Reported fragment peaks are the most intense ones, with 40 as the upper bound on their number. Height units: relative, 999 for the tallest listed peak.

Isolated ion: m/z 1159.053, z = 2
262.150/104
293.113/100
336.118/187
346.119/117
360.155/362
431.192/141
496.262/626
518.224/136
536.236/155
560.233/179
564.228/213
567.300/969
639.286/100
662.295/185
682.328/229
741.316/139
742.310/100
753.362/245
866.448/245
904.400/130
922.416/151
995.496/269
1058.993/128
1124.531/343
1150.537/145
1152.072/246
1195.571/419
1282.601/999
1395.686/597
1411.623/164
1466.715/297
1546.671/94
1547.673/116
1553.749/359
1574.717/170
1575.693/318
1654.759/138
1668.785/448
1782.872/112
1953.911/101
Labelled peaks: 262.15 y2, 496.26 y4, 567.30 y5, 682.33 y6, 753.36 y7, 866.45 y8, 995.50 y9, 1124.53 y10, 1195.57 y11, 1282.60 y12, 1395.69 y13, 1466.72 y14, 1553.75 y15, 1668.79 y16, 1953.91 y19, 1058.99 y20 2+, 536.24 b5, 922.42 b9, 518.22 b5-H2O, 904.40 b9-H2O, 1150.54 precursor-NH3 2+, 336.12 int YGD
Top hit: SLYGDLDSALSAEELADAPHSR - very high
Calculated mass: 2316.0870 Da; Matched intensity: 71%; Backbone bonds with an ion: 17 of 21; Neutral mass: 2316.091 Da

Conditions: Sample organism: Homo sapiens. Sample conditions: run type: fraction series; strain: MHCC97H; material: cells; health: hepatocellular carcinoma; method: Q Exactive, data-dependent LC-MS/MS; fraction: fraction 24. Ion dissociation was performed by HCD.